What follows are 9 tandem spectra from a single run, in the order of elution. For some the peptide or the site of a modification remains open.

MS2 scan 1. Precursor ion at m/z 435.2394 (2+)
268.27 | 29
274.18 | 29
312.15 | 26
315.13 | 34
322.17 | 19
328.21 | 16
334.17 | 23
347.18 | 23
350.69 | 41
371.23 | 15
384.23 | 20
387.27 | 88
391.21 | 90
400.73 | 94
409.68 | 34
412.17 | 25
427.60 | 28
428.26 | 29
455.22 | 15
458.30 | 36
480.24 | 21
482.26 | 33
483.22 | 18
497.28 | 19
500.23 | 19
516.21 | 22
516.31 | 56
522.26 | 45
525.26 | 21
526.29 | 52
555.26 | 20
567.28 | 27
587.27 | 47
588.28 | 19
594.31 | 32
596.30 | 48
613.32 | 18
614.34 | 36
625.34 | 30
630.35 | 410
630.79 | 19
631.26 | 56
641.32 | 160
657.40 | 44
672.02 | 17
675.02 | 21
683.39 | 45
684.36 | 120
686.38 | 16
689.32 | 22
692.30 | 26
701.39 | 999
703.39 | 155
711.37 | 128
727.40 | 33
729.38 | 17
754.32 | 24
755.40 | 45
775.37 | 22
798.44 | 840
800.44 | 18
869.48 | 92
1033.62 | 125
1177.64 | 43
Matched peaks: none
Top hit: no reliable match
Measured neutral mass: 868.464 Da

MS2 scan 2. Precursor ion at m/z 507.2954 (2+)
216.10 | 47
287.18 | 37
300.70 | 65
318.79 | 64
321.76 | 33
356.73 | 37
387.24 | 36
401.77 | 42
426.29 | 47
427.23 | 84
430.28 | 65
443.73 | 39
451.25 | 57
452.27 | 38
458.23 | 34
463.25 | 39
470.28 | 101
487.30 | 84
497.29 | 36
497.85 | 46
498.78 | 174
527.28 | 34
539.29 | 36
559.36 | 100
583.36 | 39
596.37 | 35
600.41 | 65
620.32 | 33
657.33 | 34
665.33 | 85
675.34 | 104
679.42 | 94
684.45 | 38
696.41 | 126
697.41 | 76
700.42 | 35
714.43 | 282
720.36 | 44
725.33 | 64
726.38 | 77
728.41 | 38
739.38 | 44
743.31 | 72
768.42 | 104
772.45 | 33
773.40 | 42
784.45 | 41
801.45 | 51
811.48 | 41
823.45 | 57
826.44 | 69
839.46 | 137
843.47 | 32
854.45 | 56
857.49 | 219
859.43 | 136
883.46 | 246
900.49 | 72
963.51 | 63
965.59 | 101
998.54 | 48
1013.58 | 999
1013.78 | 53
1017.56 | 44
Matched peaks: 430.28 y3 +VRR | 487.30 y4 +G | 600.41 y5 +I | 300.70 y5²⁺ | 714.43 y6 +N | 843.47 y7 +E | 900.49 y8 +G | 527.28 b5 | 839.46 b8 +GVR | 470.28 y4-NH3 | 583.36 y5-NH3 | 697.41 y6-NH3 | 826.44 y7-NH3 | 883.46 y8-NH3 | 498.78 parent-NH3²⁺
Top hit: IGENIGVRR, 0.98
Modified residues: none
Measured neutral mass: 1012.576 Da

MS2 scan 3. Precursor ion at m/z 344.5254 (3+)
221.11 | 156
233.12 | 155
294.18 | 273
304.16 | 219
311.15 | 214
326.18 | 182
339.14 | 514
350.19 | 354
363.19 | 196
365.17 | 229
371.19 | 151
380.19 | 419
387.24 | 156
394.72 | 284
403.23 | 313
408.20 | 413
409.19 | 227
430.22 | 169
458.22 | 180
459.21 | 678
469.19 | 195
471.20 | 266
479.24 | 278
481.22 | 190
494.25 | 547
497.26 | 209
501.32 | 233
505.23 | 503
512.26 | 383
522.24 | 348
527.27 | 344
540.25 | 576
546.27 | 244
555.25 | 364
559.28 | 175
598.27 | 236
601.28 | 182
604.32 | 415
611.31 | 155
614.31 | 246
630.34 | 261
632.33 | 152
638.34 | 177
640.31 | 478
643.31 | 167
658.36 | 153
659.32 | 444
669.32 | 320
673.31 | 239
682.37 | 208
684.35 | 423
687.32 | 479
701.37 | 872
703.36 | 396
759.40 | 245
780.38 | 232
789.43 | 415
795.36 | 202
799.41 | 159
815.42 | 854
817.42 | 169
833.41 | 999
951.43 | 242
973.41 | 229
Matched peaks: none
Top hit: none found
Measured neutral mass: 1030.554 Da

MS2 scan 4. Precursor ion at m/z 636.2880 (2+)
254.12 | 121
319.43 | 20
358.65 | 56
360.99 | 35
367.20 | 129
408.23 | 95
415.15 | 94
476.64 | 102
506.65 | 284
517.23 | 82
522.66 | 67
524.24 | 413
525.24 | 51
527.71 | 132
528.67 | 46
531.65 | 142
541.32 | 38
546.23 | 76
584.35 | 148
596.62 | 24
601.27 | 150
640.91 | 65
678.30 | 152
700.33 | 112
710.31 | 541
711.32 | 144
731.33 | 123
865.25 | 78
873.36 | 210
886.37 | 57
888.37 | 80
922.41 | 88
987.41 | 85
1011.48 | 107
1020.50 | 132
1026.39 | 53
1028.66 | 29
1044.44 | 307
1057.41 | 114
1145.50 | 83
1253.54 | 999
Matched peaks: 524.24 y4 | 710.31 y6 +GE | 987.41 y8 +NY | 1044.44 y9 +G | 601.27 b6-H2O
Top hit: QVGNYGESFDR, 0.90
Modified residues: none
Measured neutral mass: 1270.561 Da

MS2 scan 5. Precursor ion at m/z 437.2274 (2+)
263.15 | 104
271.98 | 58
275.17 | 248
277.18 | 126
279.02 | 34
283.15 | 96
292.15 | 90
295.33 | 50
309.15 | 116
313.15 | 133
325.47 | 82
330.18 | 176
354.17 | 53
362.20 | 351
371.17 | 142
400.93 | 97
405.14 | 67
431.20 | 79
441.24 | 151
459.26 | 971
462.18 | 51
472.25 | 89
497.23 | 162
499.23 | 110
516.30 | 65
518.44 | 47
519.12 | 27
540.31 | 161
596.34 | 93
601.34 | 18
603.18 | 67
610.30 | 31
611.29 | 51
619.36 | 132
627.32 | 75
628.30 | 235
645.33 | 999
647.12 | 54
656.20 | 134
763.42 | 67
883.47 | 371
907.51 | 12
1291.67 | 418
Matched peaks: 275.17 y2 +QK | 362.20 y3 +S | 459.26 y4 +P | 645.33 y5 +W | 441.24 y4-H2O | 627.32 y5-H2O | 628.30 y5-NH3 | 313.15 internal PSQ | 371.17 internal WPS | 499.23 internal WPSQ
Top hit: DIWPSQK, 0.70
Measured neutral mass: 872.440 Da

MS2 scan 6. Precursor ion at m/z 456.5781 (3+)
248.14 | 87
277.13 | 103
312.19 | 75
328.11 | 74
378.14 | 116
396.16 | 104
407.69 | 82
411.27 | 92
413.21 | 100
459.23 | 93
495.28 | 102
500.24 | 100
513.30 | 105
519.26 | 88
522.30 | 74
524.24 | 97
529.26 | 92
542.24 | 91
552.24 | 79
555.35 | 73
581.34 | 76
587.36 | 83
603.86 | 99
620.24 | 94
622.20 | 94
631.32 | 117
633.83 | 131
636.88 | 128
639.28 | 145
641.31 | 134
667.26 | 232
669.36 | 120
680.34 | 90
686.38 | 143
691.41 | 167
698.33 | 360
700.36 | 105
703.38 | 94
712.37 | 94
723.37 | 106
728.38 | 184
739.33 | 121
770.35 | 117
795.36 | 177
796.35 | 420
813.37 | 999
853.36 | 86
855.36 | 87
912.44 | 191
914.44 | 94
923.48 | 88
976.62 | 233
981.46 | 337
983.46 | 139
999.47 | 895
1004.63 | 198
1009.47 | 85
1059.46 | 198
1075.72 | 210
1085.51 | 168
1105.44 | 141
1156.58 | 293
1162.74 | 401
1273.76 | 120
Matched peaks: none
Top hit: unassigned
Measured neutral mass: 1366.712 Da

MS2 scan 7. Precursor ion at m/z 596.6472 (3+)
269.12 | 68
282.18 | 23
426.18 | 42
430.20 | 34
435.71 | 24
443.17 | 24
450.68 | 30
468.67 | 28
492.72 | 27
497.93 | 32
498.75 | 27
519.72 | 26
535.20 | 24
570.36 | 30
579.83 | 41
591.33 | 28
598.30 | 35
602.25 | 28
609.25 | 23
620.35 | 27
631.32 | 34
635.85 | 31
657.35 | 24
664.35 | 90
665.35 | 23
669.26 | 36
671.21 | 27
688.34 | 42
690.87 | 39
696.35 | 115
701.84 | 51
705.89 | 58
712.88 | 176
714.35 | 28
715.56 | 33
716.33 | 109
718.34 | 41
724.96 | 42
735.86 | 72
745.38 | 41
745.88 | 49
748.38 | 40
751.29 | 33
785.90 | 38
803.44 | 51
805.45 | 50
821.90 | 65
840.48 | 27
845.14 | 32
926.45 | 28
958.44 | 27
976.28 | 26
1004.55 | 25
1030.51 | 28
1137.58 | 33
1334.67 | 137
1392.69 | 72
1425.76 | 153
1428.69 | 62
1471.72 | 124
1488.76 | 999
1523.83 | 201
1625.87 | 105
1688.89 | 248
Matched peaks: 591.33 y4 | 1334.67 y11 | 696.35 y12²⁺ +G | 1488.76 y13 +P | 1688.89 y15 +TV | 688.34 y5-NH3 | 664.35 y12-CH4SO²⁺ | 1471.72 y13-NH3 | 735.86 y13-H2O²⁺ | 785.90 y14-NH3²⁺ | 282.18 b3-H2O | 269.12 internal PGN
Top hit: VTVPGNAETTLNM(ox)RIR, 0.40
Measured neutral mass: 1786.920 Da

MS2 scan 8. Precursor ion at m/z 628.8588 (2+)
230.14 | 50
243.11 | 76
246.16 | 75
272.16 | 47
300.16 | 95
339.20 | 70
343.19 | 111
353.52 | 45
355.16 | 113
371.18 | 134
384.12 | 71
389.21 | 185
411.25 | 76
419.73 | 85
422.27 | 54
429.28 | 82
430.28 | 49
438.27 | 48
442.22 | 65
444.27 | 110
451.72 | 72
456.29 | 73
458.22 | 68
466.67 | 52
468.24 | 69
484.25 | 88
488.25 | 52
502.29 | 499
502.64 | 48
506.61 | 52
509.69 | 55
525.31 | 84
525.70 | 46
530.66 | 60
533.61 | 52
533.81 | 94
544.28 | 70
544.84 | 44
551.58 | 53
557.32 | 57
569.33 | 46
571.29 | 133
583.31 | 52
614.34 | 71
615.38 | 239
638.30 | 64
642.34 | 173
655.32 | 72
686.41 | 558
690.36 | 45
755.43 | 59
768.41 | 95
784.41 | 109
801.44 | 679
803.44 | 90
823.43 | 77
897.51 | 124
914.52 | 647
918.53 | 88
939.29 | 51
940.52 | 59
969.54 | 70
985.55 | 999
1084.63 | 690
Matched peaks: none
Top hit: not identified
Measured neutral mass: 1255.703 Da

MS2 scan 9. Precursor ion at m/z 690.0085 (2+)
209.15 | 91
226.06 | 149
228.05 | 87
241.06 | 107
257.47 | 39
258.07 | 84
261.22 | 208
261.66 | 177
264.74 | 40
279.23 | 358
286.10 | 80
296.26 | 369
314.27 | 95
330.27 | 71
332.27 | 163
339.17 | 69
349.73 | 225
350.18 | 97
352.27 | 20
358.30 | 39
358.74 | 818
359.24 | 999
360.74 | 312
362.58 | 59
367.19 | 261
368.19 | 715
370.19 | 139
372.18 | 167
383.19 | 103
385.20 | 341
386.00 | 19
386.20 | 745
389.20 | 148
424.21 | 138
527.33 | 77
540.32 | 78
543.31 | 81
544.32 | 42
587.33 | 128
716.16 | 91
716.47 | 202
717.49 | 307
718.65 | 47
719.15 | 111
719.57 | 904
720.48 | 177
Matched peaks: none
Top hit: unknown
Measured neutral mass: 1378.002 Da

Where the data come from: Digest: trypsin. Spectra were acquired on timsTOF Pro.